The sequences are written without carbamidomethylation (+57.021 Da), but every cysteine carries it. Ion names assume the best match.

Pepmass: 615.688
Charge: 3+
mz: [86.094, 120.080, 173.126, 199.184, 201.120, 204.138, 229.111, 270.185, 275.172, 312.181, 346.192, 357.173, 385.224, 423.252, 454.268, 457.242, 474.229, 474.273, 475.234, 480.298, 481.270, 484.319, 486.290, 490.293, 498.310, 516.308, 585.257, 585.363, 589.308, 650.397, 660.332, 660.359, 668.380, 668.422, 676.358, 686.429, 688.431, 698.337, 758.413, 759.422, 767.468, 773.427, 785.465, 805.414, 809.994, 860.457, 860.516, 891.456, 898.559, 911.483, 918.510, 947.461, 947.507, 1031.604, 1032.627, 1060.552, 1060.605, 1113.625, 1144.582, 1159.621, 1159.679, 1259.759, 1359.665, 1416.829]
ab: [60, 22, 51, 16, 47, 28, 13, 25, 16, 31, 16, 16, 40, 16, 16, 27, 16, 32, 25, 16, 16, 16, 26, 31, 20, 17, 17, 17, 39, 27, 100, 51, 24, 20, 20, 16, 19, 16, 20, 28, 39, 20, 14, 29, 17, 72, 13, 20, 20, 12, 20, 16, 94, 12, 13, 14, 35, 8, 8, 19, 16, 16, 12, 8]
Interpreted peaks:
86.094,immonium L/I
173.126,a2
201.120,b2
204.138,y2
275.172,y3
457.242,y5-NH3
474.273,y5
516.308,b5
660.332,y7
767.468,b8-H2O
773.427,y8
785.465,b8
860.457,y9
898.559,b9
947.461,y10
1060.552,y11
1159.621,y12
Likeliest peptide: SLTTLGLVISSLADQAAGK (secure)
PTMs: none | Formula: C80H141N21O28 | Monoisotopic mass: 1844.0255 Da | Matched intensity: 37% | Protein: Kinesin-like protein KIF13A (KIF13A, Q9H1H9)

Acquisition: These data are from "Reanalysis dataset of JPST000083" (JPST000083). Species sampled: Homo sapiens. Deep proteome profiling of a human induced pluripotent stem cell line by single-shot LC-MS/MS on a two-meter monolithic silica C18 capillary column without prefractionation. there are no experimental groups. Experimental condition: strain: 414C2 induced pluripotent stem cell line; material: cells. The digesting enzyme was trypsin. Tandem mass spectra were obtained on TripleTOF 5600.